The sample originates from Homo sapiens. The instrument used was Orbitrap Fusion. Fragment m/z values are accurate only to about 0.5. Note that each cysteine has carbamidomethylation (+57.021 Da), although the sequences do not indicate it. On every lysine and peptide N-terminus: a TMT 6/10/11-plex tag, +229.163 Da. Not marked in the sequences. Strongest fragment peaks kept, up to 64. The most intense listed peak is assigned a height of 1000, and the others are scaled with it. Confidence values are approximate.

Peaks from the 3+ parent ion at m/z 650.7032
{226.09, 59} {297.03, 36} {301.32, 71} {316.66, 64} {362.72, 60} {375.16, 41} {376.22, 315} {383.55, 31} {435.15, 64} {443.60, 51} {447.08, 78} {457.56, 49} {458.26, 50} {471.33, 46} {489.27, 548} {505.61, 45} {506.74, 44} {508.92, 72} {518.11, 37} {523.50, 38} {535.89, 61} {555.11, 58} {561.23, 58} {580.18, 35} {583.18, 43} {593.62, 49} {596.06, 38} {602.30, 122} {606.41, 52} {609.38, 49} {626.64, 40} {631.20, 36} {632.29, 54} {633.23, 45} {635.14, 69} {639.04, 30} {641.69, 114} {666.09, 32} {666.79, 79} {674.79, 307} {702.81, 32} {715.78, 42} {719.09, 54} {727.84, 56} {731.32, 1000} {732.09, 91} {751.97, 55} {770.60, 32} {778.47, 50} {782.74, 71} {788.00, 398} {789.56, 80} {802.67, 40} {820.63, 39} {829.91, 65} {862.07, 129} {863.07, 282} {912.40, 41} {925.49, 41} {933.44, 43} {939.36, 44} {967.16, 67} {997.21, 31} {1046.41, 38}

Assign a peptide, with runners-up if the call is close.
T[Phospho]LEPEELNLILK (high, 99%)

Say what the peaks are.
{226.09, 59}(?) {297.03, 36}(?) {301.32, 71}(?) {316.66, 64}(?) {362.72, 60}(?) {375.16, 41}(?) {376.22, 315}(y1) {383.55, 31}(?) {435.15, 64}(?) {443.60, 51}(?) {447.08, 78}(?) {457.56, 49}(?) {458.26, 50}(?) {471.33, 46}(?) {489.27, 548}(y2) {505.61, 45}(?) {506.74, 44}(?) {508.92, 72}(?) {518.11, 37}(?) {523.50, 38}(?) {535.89, 61}(?) {555.11, 58}(?) {561.23, 58}(?) {580.18, 35}(?) {583.18, 43}(?) {593.62, 49}(?) {596.06, 38}(?) {602.30, 122}(y3) {606.41, 52}(?) {609.38, 49}(?) {626.64, 40}(?) {631.20, 36}(?) {632.29, 54}(?) {633.23, 45}(?) {635.14, 69}(?) {639.04, 30}(?) {641.69, 114}(?) {666.09, 32}(?) {666.79, 79}(?) {674.79, 307}(b9++) {702.81, 32}(?) {715.78, 42}(?) {719.09, 54}(?) {727.84, 56}(?) {731.32, 1000}(b10++) {732.09, 91}(?) {751.97, 55}(?) {770.60, 32}(y11++) {778.47, 50}(?) {782.74, 71}(?) {788.00, 398}(b11++) {789.56, 80}(?) {802.67, 40}(?) {820.63, 39}(?) {829.91, 65}(?) {862.07, 129}(?) {863.07, 282}(?) {912.40, 41}(?) {925.49, 41}(?) {933.44, 43}(?) {939.36, 44}(?) {967.16, 67}(?) {997.21, 31}(?) {1046.41, 38}(?)

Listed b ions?
b9, b10 and b11.